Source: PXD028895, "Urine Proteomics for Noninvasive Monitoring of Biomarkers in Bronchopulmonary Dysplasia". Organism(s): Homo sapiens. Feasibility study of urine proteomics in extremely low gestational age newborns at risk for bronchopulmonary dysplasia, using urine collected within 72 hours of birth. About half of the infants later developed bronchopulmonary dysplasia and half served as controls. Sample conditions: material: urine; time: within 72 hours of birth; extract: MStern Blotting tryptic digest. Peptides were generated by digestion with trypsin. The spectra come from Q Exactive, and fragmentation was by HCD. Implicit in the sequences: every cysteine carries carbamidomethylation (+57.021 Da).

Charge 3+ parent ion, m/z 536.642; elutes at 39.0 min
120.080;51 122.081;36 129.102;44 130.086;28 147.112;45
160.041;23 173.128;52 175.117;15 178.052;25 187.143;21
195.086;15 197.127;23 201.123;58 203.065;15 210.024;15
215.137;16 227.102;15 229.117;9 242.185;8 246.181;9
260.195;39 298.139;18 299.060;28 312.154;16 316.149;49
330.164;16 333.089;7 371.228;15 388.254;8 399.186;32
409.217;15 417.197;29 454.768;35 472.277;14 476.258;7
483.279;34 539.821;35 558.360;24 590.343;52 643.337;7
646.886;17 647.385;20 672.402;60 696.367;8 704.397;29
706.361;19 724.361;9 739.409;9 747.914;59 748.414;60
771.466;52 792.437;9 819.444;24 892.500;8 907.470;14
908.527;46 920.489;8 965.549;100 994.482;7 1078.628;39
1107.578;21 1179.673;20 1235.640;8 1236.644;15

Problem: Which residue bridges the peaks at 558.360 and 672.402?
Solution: The two peaks differ by 114.042; this matches asparagine (N), residue mass 114.043.

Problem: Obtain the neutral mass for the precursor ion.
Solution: 1606.904 Da, found by subtracting 1.00728 from the m/z and multiplying the difference by 3.

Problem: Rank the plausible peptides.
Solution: ISDLTLGHVNGLQLK (confidence 99%)

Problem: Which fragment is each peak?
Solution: 129.102 y1-H2O | 130.086 y1-NH3 | 147.112 y1 | 173.128 a2 | 187.143 LT-CO internal | 195.086 GH internal | 197.127 LT-H2O internal | 201.123 b2 | 203.065 SD internal | 215.137 LT internal | 229.117 DL internal | 242.185 y2-H2O | 260.195 y2 | 298.139 b3-H2O | 312.154 DLT-H2O internal | 316.149 b3 | 330.164 DLT internal | 371.228 y3-NH3 | 388.254 y3 | 409.217 TLGH internal | 417.197 SDLT internal | 454.768 y8^2 | 483.279 y9^2 | 539.821 y10^2 | 558.360 y5 | 590.343 y11^2 | 646.886 y12^2 | 647.385 y12^2 13C | 672.402 y6 | 704.397 y13^2 | 739.409 y14-NH3^2 | 747.914 y14^2 | 748.414 y14^2 13C | 771.466 y7 | 908.527 y8 | 965.549 y9 | 1078.628 y10 | 1107.578 b11 | 1179.673 y11